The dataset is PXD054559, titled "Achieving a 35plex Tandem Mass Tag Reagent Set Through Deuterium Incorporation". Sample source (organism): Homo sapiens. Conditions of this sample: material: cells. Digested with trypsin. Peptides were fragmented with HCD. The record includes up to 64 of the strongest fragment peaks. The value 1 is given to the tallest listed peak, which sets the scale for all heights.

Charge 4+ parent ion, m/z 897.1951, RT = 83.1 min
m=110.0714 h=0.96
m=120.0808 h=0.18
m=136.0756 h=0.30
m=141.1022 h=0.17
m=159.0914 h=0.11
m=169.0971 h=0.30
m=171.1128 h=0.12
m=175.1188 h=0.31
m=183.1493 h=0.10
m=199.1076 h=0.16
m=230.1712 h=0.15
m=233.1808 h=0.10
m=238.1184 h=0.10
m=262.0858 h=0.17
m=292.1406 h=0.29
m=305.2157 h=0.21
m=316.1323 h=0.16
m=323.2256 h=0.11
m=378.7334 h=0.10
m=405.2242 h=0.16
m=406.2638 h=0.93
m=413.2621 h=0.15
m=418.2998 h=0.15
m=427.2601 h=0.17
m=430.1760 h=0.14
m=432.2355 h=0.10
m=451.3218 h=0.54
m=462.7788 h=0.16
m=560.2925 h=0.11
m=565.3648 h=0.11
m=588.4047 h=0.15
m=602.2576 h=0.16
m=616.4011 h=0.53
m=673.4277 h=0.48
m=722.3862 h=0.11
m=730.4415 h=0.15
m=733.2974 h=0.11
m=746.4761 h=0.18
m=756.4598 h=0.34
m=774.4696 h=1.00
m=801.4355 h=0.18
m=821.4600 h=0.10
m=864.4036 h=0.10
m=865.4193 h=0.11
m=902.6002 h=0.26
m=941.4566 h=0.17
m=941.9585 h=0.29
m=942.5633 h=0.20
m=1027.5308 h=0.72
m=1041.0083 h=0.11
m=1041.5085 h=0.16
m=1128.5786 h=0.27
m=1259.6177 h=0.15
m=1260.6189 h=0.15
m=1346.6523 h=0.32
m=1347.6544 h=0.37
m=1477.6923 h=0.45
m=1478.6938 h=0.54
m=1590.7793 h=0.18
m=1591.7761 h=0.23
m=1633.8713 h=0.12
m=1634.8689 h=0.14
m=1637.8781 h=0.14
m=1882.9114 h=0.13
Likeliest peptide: (+304.21)-TPIGTPAM(+15.99)NMATPTPGHIMSMTPEQLQAWR
ID confidence: 0.60
Not ruled out: (+304.21)-TPIGTPAMNM(+15.99)ATPTPGHIMSMTPEQLQAWR 0.40
Protein's organism: Homo sapiens; Neutral mass: 3584.751 Da
Ion assignments, taking the likeliest candidate:
774.4696  b5
110.0714  H immonium
406.2638  b1
1027.5308  y8
1478.6938  y12 13C
616.4011  b3
673.4277  b4
1477.6923  y12
1347.6544  y11 13C
756.4598  b5-H2O
1346.6523  y11
175.1188  y1
169.0971  int(PA)
941.9585  y16++ 13C
292.1406  int(PGH)
1128.5786  y9
1591.7761  y13 13C
305.2157  whole tag
942.5633  b7
746.4761  a5
801.4355  y6
1590.7793  y13
262.0858  int(M(+15.99)N)
941.4566  y16++
141.1022  int(PA-CO)
405.2242  int(PGHI)
316.1323  int(PAM(+15.99))
199.1076  int(TP)
1260.6189  y10 13C
588.4047  a3
1259.6177  y10
430.1760  int(PAM(+15.99)N)
171.1128  int(IG)
159.0914  W immonium
560.2925  y4
432.2355  y3